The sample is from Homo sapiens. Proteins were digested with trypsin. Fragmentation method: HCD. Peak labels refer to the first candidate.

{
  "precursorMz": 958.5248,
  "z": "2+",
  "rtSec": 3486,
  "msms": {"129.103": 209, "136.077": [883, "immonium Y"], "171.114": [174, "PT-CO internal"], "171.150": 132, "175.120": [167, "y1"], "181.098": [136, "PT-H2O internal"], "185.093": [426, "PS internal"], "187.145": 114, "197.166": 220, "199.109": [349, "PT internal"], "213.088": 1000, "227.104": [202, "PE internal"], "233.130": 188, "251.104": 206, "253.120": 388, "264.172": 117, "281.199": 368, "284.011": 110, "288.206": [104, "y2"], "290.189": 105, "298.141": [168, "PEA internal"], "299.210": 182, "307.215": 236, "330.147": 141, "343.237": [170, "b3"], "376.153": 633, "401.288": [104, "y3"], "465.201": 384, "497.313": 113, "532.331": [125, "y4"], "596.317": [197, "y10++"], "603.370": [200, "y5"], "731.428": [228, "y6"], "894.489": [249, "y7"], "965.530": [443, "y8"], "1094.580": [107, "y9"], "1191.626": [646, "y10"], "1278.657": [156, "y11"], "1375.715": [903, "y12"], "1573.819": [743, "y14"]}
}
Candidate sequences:
1. KTLPTPSPEAYQAMLLR (very high, 99%)
Mods: none
Chemical formula: C86H142N22O25S
Calculated monoisotopic mass: 1915.0237 Da
Precursor error: +5.9 ppm
Explained intensity: 59%
Neutral mass: 1915.035 Da
Residues the ladder does not order: K1-L3, P4-T5